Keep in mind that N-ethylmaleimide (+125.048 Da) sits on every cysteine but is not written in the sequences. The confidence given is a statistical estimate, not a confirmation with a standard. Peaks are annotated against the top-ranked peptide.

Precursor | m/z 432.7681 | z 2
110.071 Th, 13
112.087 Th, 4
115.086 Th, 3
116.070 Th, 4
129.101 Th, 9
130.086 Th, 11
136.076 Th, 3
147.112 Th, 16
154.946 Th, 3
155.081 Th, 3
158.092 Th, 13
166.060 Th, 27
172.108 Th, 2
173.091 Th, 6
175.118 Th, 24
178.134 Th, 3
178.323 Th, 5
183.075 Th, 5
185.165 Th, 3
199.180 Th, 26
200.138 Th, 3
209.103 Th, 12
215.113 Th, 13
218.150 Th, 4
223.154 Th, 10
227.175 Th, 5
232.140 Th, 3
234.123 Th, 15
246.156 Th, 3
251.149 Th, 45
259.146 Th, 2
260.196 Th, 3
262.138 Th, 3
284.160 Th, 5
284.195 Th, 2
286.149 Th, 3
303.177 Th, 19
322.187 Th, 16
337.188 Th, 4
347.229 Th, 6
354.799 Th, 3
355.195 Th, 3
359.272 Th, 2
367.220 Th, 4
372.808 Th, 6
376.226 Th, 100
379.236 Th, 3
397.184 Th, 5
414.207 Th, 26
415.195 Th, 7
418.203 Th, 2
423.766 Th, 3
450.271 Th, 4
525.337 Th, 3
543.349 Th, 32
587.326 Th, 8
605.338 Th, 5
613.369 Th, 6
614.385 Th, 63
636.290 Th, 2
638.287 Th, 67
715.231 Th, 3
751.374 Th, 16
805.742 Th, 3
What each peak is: 147.112 = y_1 +K, 260.196 = y_2 +I, 347.229 = y_3 +S, 543.349 = y_5 +PV, 614.385 = y_6 +A, 376.226 = y_7^2 +H, 251.149 = b_2 +IH, 322.187 = b_3 +A, 605.338 = b_6 +PVS, 303.177 = b_6^2, 129.101 = y_1-H2O, 130.086 = y_1-NH3, 525.337 = y_5-H2O, 367.220 = y_7-H2O^2, 587.326 = b_6-H2O, 223.154 = a_2, 423.766 = p-H2O^2, 209.103 = HA internal, 284.160 = PVS internal, 355.195 = APVS internal, 110.071 = imm. H
Putative peptide: IHAPVSIK
Chance of being right: 0.98
Modified residues: none
Formula: C40H69N11O10
Precursor mass error: -1.4 ppm
Share of listed intensity explained: 52%
Observed mass: 863.522 Da
Order not shown by the fragments: P4-V5

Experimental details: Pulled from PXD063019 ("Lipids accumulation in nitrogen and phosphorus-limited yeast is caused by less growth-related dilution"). The study's record names Yarrowia lipolytica and Rhodotorula toruloides. Experimental condition: strain: IFO0880; material: cells; method: label-free data-dependent acquisition, Orbitrap Fusion Lumos. Digestion: trypsin. Fragmentation technique: HCD.